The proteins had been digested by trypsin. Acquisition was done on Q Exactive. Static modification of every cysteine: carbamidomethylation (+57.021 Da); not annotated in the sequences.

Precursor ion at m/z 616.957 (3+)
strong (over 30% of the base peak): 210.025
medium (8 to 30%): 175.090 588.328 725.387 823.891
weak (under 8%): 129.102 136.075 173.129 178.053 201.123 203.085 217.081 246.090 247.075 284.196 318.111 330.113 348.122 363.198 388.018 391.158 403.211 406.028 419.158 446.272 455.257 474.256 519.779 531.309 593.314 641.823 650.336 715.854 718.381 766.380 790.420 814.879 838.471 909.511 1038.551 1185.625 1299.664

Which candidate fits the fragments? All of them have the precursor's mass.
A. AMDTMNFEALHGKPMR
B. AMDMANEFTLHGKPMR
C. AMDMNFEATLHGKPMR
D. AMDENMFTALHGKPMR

A; AMDTMNFEALHGKPMR. Matched ions (b and y): 20 for A, 10 for B, 10 for C and 12 for D.

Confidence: firm
Marked peaks: a2 at 175.090; b2 at 203.085; internal-DT at 217.081; internal-MN at 246.090; internal-MD at 247.075; b3 at 318.111; internal-MDT-H2O at 330.113; internal-MDT at 348.122; y6^2 at 363.198; internal-NFE at 391.158; y3 at 403.211; b4 at 419.158; y8^2 at 455.257; y9^2 at 519.779; y4 at 531.309; y5 at 588.328; y10^2 at 593.314; y11-NH3^2 at 641.823; y11^2 at 650.336; y12^2 at 715.854; y6 at 725.387; y13^2 at 766.380; y14-H2O^2 at 814.879; y14^2 at 823.891; y7 at 838.471; y8 at 909.511; y9 at 1038.551; y10 at 1185.625; y11 at 1299.664